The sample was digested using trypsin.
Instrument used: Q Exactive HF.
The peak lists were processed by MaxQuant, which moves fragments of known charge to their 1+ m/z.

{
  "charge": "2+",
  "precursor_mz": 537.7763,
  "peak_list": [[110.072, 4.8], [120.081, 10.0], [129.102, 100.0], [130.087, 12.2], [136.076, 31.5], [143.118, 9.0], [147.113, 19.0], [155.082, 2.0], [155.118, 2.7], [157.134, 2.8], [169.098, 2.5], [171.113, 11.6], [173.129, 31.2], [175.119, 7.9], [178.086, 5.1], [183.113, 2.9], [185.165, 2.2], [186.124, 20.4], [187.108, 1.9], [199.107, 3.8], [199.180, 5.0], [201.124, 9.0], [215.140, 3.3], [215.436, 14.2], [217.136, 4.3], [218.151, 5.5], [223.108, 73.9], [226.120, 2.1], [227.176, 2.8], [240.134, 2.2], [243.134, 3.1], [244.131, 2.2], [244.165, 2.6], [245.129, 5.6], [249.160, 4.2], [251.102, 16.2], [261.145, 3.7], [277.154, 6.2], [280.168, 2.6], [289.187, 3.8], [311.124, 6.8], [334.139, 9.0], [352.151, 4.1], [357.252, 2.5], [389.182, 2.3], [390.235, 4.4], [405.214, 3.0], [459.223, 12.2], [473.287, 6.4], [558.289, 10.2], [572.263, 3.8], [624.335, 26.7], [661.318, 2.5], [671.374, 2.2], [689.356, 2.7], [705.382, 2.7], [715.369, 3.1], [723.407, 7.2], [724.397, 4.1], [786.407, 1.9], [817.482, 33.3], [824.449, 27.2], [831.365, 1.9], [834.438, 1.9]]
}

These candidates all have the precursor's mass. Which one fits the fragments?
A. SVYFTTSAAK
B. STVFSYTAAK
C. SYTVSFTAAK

SYTVSFTAAK (C).

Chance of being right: 0.99
Peaks accounted for: 147.113 = y_1 | 218.151 = y_2 | 289.187 = y_3 | 390.235 = y_4 | 624.335 = y_6 | 723.407 = y_7 | 824.449 = y_8 | 251.102 = b_2 | 352.151 = b_3 | 129.102 = y_1-18 | 130.087 = y_1-17 | 201.124 = y_2-17 | 334.139 = b_3-18 | 223.108 = a_2 | 169.098 = internal-VS-18 | 187.108 = internal-VS | 226.120 = internal-TAA-18 | 244.131 = internal-TAA | 120.081 = Imm-F | 136.076 = Imm-Y